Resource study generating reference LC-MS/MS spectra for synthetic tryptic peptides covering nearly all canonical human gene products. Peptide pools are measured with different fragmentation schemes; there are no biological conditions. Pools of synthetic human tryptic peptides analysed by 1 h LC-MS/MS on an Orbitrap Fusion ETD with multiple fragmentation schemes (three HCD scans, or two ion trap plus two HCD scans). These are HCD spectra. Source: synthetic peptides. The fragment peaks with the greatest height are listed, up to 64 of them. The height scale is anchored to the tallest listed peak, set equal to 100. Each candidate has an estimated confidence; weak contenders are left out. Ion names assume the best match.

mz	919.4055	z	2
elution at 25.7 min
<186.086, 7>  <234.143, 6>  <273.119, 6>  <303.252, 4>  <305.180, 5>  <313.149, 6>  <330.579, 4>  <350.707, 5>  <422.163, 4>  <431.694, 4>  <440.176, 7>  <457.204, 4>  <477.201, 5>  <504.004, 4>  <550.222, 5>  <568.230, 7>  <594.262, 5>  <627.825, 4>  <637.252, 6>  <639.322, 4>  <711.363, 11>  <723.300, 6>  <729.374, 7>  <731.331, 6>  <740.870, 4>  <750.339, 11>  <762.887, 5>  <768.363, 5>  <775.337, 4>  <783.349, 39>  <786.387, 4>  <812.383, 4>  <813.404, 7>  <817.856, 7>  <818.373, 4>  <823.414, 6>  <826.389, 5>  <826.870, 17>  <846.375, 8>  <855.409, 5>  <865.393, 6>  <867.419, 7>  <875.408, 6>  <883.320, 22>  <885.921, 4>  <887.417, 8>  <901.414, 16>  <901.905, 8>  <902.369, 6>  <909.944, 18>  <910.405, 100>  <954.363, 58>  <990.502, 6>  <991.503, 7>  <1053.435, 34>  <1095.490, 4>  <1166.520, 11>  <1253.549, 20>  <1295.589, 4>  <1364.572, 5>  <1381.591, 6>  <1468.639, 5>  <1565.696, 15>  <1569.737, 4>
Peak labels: y2 234.143 | y3 305.180 | y5 594.262 | y6 723.300 | y7 883.320 | y8 954.363 | y9 1053.435 | y10 1166.520 | y11 1253.549 | y12 1381.591 | y13 1468.639 | y14 1565.696 | y14++ 783.349 | y15++ 826.870 | b2 186.086 | b3 273.119 | b5 457.204 | y12-NH3 1364.572 | y15-H2O++ 817.856 | y16-H2O++ 846.375 | b5-NH3 440.176 | b6-NH3 568.230 | b8-NH3 768.363 | b9-NH3 867.419 | precursor-H2O++ 910.405 | internal-PSQ 313.149
Best match: QGSPSQSLVAC(cam)EC(cam)EASK (99%)
Elemental formula: C72H120N22O30S2
Theoretical neutral mass: 1836.7982 Da
Precursor mass error: -1.0 ppm